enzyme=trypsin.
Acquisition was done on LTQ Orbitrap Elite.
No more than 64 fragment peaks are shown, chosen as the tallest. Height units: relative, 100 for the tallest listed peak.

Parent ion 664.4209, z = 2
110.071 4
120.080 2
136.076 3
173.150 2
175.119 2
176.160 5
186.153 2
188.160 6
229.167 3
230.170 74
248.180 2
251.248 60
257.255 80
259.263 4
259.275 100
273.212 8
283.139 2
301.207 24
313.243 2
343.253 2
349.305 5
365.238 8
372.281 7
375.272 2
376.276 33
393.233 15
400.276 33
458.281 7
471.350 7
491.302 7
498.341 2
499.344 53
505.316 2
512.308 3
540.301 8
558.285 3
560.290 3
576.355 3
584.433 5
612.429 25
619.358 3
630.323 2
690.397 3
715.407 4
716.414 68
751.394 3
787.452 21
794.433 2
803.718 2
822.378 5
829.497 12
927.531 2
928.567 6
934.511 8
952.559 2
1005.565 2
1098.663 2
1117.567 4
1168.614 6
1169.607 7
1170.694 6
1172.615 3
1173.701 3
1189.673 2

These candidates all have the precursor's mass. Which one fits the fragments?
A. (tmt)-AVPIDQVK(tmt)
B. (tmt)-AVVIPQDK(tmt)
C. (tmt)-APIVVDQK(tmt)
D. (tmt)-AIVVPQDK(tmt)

The peptide is (tmt)-AVVIPQDK(tmt) (B).

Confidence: very strong, 99%
Peak annotations: 230.170 [intact tag], 273.212 [a1], 301.207 [b1], 372.281 [a2], 376.276 [y1], 400.276 [b2], 471.350 [a3], 491.302 [y2], 499.344 [b3], 505.316 [y7-H2O^2], 584.433 [a4], 612.429 [b4], 619.358 [y3], 716.414 [y4], 829.497 [y5], 928.567 [y6], 952.559 [b7]